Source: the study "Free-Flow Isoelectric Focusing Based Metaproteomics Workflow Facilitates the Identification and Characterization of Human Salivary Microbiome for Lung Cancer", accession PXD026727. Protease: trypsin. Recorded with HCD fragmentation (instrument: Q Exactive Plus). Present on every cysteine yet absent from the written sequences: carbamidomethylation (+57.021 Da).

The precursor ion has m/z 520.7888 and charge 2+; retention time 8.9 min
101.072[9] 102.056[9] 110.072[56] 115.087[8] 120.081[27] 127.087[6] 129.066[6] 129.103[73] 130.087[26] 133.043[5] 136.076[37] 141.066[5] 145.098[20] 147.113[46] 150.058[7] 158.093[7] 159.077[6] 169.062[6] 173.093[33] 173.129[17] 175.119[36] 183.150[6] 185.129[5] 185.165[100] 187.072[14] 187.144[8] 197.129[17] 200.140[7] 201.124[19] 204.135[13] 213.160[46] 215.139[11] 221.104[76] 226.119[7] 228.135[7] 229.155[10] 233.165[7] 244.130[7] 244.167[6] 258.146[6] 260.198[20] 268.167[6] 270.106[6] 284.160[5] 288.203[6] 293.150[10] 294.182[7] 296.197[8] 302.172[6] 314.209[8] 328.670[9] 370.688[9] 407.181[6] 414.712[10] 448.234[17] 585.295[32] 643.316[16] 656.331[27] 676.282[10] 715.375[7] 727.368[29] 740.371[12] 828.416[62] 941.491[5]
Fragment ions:
175.119 → y1
288.203 → y2
448.234 → y3
585.295 → y4
293.150 → y4²⁺
656.331 → y5
328.670 → y5²⁺
727.368 → y6
828.416 → y7
414.712 → y7²⁺
941.491 → y8
213.160 → b2
314.209 → b3
158.093 → y1-NH3
296.197 → b3-H2O
185.165 → a2
145.098 → int(TA-CO)
173.093 → int(TA)
187.144 → int(LT-CO)
197.129 → int(LT-H2O)
215.139 → int(LT)
226.119 → int(TAA-H2O)
244.130 → int(TAA)
110.072 → Imm-H
133.043 → Imm-C(cam)
Call: VLTAAHCLR (prob. 99%)
Formula: C44H77N15O12S
Theoretical neutral mass: 1039.5597 Da
Precursor error: +3.2 ppm
Cleavages seen: 8 of 8
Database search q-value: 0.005
Stretches of unproven order: none